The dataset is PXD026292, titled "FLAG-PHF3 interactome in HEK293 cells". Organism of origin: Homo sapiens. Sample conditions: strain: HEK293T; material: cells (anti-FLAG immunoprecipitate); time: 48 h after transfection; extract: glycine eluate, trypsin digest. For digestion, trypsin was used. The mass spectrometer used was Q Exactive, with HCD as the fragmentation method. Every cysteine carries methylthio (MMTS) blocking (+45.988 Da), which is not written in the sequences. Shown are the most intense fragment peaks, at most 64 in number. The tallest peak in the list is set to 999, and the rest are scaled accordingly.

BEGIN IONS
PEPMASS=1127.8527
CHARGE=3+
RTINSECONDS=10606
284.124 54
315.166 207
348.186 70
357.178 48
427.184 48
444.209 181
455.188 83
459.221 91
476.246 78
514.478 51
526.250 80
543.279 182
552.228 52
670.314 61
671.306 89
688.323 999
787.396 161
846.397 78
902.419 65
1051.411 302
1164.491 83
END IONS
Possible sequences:
1. SNLEVVDTSTFGPESNILENAICDVPDQNSK, probability 0.90
Elemental formula: C141H225N37O55S2
Error: -0.8 ppm
Matched intensity: 94%
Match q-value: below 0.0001
Source protein: PHD finger protein 3 (PHF3, Q92576)
Annotation: 284.124 is int(GPE); 315.166 is b3; 348.186 is y3; 357.178 is int(NLE); 427.184 is b4-NH3; 444.209 is b4; 455.188 is int(PDQN); 459.221 is y4-NH3; 476.246 is y4; 526.250 is b5-NH3; 543.279 is b5; 670.314 is y6-H2O; 671.306 is y6-NH3; 688.323 is y6; 787.396 is y7; 902.419 is y8; 1051.411 is y9; 1164.491 is y10